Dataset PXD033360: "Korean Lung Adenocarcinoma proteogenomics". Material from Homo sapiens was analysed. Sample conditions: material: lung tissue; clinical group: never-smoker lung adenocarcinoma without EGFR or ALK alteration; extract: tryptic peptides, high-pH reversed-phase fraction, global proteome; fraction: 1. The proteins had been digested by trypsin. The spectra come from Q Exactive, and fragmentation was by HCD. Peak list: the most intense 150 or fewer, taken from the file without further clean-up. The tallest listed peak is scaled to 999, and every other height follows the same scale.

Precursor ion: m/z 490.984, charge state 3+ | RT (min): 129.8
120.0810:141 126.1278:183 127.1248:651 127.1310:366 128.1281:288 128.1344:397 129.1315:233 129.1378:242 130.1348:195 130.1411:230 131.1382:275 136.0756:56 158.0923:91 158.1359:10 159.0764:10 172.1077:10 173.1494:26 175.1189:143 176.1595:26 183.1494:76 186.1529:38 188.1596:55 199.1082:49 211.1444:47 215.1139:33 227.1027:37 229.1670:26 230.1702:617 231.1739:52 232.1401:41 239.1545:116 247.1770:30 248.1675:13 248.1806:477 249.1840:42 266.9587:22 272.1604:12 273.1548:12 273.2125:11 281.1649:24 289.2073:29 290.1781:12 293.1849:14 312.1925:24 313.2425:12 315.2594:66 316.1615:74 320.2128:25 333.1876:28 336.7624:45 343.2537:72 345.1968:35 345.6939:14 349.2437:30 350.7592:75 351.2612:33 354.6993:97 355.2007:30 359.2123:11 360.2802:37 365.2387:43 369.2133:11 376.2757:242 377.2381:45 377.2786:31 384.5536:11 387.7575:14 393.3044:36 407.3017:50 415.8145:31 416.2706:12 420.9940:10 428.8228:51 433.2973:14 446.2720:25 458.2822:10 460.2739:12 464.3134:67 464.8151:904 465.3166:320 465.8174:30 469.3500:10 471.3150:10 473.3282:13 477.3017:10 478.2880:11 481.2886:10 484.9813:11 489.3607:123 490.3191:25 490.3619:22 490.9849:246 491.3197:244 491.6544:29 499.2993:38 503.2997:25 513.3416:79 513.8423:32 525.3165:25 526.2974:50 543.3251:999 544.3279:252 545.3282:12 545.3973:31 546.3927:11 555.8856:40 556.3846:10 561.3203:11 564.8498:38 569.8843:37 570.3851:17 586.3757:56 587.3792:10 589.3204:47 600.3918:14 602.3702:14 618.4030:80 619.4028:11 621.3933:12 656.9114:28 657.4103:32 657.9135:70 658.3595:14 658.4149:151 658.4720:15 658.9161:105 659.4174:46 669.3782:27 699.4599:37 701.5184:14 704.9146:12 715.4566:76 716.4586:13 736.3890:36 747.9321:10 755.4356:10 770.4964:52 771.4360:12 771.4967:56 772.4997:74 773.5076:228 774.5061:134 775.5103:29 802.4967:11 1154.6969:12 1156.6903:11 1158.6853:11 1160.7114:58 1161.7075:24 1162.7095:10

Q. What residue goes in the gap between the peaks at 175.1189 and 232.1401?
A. The spacing comes out at 57.0212. That corresponds to glycine (G), residue mass 57.0215.

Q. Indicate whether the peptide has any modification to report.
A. Yes, list a TMT 6/10/11-plex tag on the N-terminus and a TMT 6/10/11-plex tag on K2.

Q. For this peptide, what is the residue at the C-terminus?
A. The residue is arginine (R).

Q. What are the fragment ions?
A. 175.1189 = y1, 232.1401 = y2, 333.1876 = y3, 446.2720 = y4, 543.3251 = y5, 771.4360 = y7, 564.8498 = y8²⁺, 343.2537 = b1, 350.7592 = b2²⁺, 407.3017 = b3²⁺, 464.8151 = b4²⁺, 513.3416 = b5²⁺, 569.8843 = b6²⁺, 158.0923 = y1-NH3, 215.1139 = y2-NH3, 316.1615 = y3-NH3, 525.3165 = y5-H2O, 526.2974 = y5-NH3, 315.2594 = a1, 484.9813 = parent-H2O³⁺, 490.9849 = parent³⁺, 272.1604 = internal ITG, 312.1925 = internal PIT, 369.2133 = internal PITG, 586.3757 = internal K[TMT6plex]LD, 230.1702 = tag ion, 126.1278 = reporter ion, 127.1248 = reporter ion, 127.1310 = reporter ion, 128.1281 = reporter ion, 128.1344 = reporter ion, 129.1315 = reporter ion, 129.1378 = reporter ion, 130.1348 = reporter ion, 130.1411 = reporter ion, 131.1382 = reporter ion, 231.1739 = tag ion 13C, 351.2612 = b2²⁺ 13C, 465.3166 = b4²⁺ 13C, 465.8174 = b4²⁺ 13C2, 491.3197 = parent³⁺ 13C, 491.6544 = parent³⁺ 13C2, 513.8423 = b5²⁺ 13C, 544.3279 = y5 13C, 545.3282 = y5 13C2, 570.3851 = b6²⁺ 13C, 587.3792 = internal K[TMT6plex]LD 13C

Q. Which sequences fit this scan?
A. [TMT6plex]-LK[TMT6plex]LDPITGR (confident)

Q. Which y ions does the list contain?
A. y1, y2, y3, y4, y5, y7 and y8.

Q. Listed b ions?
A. b1, b2, b3, b4, b5 and b6.